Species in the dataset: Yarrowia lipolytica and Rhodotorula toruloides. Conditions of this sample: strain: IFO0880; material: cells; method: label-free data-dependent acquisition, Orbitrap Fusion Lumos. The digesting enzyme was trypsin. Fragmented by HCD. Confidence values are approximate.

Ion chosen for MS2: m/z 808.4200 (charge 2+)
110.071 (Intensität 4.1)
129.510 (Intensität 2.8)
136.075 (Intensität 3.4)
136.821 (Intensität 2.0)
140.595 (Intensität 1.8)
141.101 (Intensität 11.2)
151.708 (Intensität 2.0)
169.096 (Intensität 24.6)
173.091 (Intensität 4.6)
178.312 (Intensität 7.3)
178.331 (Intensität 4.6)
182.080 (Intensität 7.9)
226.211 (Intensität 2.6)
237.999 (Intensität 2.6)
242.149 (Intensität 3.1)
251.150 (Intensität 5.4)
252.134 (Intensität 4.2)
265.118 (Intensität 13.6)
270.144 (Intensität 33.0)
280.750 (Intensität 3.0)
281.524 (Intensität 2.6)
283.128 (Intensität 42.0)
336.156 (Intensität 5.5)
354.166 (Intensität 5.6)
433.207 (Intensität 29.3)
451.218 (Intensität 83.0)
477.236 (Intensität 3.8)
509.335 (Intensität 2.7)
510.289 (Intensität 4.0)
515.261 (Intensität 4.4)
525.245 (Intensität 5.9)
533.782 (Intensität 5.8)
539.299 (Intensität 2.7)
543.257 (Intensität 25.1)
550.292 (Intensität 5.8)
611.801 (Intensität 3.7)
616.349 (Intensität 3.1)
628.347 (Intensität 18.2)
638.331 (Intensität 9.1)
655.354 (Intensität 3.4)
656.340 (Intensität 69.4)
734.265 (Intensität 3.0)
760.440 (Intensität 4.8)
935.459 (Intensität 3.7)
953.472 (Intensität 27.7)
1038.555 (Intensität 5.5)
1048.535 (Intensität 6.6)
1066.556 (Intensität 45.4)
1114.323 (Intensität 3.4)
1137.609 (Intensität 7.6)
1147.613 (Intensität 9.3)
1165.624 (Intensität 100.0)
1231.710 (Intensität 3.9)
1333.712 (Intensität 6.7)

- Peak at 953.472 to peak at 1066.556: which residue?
  Measured gap 113.084 versus residue mass 113.084: a match to leucine or isoleucine (L/I).

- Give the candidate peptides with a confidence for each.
  EYLHLPAEIVPATY
Probability: 0.99

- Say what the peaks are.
  110.071 imm(H), 136.075 imm(Y), 141.101 int PA-CO, 169.096 int PA, 173.091 int AT, 182.080 y_1, 251.150 int LH, 252.134 int PAT-H2O, 265.118 a_2, 270.144 int PAT, 283.128 y_2, 336.156 y_3-H2O, 354.166 y_3, 433.207 y_4-H2O, 451.218 y_4, 477.236 b_8++, 510.289 int PAEIV, 515.261 a_4, 525.245 b_4-H2O, 533.782 b_9++, 543.257 b_4, 550.292 y_5, 628.347 a_5, 638.331 b_5-H2O, 656.340 b_5, 935.459 b_8-H2O, 953.472 b_8, 1038.555 a_9, 1066.556 b_9, 1147.613 b_10-H2O, 1165.624 b_10, 1333.712 b_12

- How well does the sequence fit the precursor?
  The theoretical value, m/z 808.4220, yields a relative error of -2.4 ppm.

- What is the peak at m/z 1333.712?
  m/z 1333.712 represents b_12, namely the first 12 residues (EYLHLPAEIVPA), charge 1+.

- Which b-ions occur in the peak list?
  b4, b5, b8, b9, b10 and b12.

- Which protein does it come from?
  BY PROTMAP: gi|472588454|gb|EMS25926.1| 40S ribosomal protein s10 [Rhodosporidium toruloides NP11] gi|647396246|emb|CDR38270.1| RHTO0S03e07228g1_1 [Rhodosporidium toruloides] (FGENESH: predicted gene_1.568, A0A0K3C7U8, Rhodotorula toruloides), residues 78 to 91; it is shared, with other genes numbering 1.